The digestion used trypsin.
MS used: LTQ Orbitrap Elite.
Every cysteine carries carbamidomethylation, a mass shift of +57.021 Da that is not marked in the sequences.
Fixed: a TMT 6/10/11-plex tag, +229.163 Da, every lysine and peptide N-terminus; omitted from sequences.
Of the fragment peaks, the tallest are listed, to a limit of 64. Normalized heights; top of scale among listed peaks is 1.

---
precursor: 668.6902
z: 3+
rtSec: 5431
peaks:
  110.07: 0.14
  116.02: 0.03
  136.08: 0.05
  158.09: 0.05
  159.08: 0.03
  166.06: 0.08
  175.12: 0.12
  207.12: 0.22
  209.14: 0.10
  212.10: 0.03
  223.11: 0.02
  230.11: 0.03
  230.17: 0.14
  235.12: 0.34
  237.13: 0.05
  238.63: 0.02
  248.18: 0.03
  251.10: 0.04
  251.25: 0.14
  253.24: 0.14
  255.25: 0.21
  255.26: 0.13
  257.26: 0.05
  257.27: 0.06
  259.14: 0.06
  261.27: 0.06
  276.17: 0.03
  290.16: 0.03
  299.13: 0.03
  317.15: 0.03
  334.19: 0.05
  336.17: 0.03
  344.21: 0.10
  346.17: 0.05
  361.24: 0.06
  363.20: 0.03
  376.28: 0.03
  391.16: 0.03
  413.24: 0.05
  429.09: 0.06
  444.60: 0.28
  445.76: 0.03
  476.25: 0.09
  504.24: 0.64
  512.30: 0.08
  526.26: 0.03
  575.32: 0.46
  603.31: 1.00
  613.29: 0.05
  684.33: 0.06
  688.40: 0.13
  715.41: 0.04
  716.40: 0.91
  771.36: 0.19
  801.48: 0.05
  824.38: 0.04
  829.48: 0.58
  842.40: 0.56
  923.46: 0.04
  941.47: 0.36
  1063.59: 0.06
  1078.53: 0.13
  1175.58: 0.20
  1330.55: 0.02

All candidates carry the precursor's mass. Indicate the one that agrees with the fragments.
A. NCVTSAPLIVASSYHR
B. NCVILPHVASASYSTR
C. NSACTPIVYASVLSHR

Answer: B

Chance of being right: 0.99
Ion assignments: 110.07 immonium H; 136.08 immonium Y; 158.09 y1-NH3; 159.08 internal AS; 175.12 y1; 207.12 internal PH-CO; 209.14 internal HV-CO; 212.10 internal ASA-H2O; 223.11 internal SY-CO; 230.11 internal ASA; 230.17 intact tag; 235.12 internal PH; 237.13 internal HV; 251.10 internal SY; 259.14 y2-NH3; 276.17 y2; 317.15 internal ASAS; 334.19 internal PHV; 344.21 b1; 346.17 y3-NH3; 363.20 y3; 476.25 a2; 504.24 b2; 526.26 y4; 575.32 a3; 603.31 b3; 613.29 y5; 684.33 y6; 688.40 a4; 716.40 b4; 771.36 y7; 801.48 a5; 824.38 y8-H2O; 829.48 b5; 842.40 y8; 923.46 y9-H2O; 941.47 y9; 1063.59 b7; 1078.53 y10; 1175.58 y11